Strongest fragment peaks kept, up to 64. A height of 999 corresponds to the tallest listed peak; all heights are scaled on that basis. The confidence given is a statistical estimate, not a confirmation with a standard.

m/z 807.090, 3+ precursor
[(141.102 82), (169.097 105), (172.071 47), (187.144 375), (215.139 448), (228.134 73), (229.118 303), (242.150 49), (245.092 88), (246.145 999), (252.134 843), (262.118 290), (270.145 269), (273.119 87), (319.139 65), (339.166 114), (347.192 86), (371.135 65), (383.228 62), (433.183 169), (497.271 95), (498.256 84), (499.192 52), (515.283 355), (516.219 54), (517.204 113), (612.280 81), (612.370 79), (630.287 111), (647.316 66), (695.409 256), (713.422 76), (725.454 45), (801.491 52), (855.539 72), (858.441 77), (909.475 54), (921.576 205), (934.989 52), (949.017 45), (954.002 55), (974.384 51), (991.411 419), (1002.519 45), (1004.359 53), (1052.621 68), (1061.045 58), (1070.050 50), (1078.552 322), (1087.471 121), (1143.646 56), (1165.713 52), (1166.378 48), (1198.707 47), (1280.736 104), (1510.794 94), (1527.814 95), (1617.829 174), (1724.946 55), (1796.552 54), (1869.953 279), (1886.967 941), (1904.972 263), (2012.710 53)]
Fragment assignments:
909.475	y_15(2+)
1904.972	y_16 +S
215.139	b_2 +LT
515.283	b_5 +QAT
1886.967	b_17
497.271	b_5-18
498.256	b_5-17
1869.953	b_17-17
934.989	b_17-18(2+)
187.144	a_2
Putative peptide: LTQATSETKSLNRSLQQTQER (0.60)

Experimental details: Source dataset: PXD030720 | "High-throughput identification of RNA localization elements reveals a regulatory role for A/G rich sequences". The analysed material came from Mus musculus. The sample: material: RNA pull-down eluate from differentiated neuronal cell lysate; extract: desthiobiotinylated RNA affinity purification. The protein sample was treated with trypsin for digestion. Measurements were performed with Q Exactive HF as the instrument. Fragment peaks have been charge-reduced to 1+ wherever their charge could be determined.